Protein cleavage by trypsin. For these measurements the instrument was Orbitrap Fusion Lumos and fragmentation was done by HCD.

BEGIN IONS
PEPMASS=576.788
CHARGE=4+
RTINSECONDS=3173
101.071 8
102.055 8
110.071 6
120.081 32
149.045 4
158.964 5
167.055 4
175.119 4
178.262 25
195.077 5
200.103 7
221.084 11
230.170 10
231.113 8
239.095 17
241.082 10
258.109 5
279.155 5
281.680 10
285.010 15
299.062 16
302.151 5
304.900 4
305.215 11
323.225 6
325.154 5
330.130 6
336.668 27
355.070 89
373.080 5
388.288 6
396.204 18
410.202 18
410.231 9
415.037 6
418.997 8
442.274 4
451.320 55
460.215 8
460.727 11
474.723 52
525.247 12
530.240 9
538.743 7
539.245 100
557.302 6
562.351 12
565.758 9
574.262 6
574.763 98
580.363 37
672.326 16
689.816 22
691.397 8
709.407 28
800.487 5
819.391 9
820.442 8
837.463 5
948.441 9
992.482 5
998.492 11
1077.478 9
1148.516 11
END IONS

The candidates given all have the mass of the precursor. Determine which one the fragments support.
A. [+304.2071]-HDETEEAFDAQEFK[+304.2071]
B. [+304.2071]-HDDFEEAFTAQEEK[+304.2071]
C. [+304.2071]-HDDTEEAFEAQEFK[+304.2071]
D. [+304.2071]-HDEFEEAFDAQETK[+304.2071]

Option B. Matched b and y ions stand at 5 for A, 17 for B, 7 for C and 4 for D.

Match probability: 99%
Peak labels: b6^2 at 539.245, b7^2 at 574.763, y1 at 451.320, b5^2 at 474.723, y2 at 580.363, immonium F at 120.081, y3 at 709.407, b3^2 at 336.668, b9-H2O^2 at 689.816, b4^2 at 410.202, b3 at 672.326, y2-H2O at 562.351, b7 at 1148.516, cleaved tag at 305.215, y2-H2O^2 at 281.680, y4-H2O^2 at 410.231, b5 at 948.441, b7-H2O^2 at 565.758, b6 at 1077.478, b6-H2O^2 at 530.240, b4 at 819.391, y4-NH3 at 820.442, y3-H2O at 691.397, immonium Q at 101.071, immonium E at 102.055, AQ internal at 200.103, immonium H at 110.071, b2 at 557.302, EEA internal at 330.130, y4 at 837.463, QE internal at 258.109, b2^2 at 279.155, b1 at 442.274